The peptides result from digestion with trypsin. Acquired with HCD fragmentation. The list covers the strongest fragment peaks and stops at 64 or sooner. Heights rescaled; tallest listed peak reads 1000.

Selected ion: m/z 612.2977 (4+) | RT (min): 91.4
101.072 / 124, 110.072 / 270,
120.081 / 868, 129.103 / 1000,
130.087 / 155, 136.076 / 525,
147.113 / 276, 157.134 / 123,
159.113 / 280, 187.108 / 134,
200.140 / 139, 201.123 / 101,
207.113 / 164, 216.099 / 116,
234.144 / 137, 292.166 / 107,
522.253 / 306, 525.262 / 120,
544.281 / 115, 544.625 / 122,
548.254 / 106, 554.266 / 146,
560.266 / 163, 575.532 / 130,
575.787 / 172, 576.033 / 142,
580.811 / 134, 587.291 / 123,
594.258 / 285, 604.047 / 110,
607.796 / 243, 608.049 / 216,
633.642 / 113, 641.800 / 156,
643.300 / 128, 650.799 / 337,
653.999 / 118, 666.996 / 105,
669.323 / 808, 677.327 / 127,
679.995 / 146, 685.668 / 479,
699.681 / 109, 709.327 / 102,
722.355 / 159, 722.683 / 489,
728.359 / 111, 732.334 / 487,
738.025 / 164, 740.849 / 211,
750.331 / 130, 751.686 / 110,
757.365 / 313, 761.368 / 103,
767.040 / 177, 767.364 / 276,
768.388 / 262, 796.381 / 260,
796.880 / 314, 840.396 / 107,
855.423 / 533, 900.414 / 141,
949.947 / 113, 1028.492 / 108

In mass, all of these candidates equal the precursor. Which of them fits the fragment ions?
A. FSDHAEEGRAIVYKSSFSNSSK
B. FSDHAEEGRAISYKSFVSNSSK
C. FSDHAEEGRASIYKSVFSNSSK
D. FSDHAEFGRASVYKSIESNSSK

Option C. Series b and y, matched ions: 11 for A, 16 for B, 18 for C and 9 for D.

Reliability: confident
Peak labels: {"immonium H": 110.072, "immonium F": 120.081, "y(1)-H2O": 129.103, "y(1)-NH3": 130.087, "immonium Y": 136.076, "y(1)": 147.113, "SV-CO internal": 159.113, "SV internal": 187.108, "SI internal": 201.123, "a(2)": 207.113, "y(2)": 234.144, "YK internal": 292.166, "y(5)": 522.253, "y(15) 3+": 544.281, "b(15) 3+": 560.266, "y(21) 4+": 575.532, "y(21) 4+ iso1": 575.787, "y(21) 4+ iso2": 576.033, "b(11) 2+": 594.258, "precursor-H2O 4+": 607.796, "precursor-NH3 4+": 608.049, "b(12)-H2O 2+": 641.800, "b(12) 2+": 650.799, "y(18) 3+": 653.999, "y(6)": 669.323, "y(19) 3+": 699.681, "b(19) 3+": 709.327, "b(13) 2+": 732.334, "y(20) 3+": 738.025, "y(21) 3+": 767.040, "b(21) 3+": 767.364, "y(7)": 768.388, "b(14) 2+": 796.381, "b(14) 2+ iso1": 796.880, "y(8)": 855.423}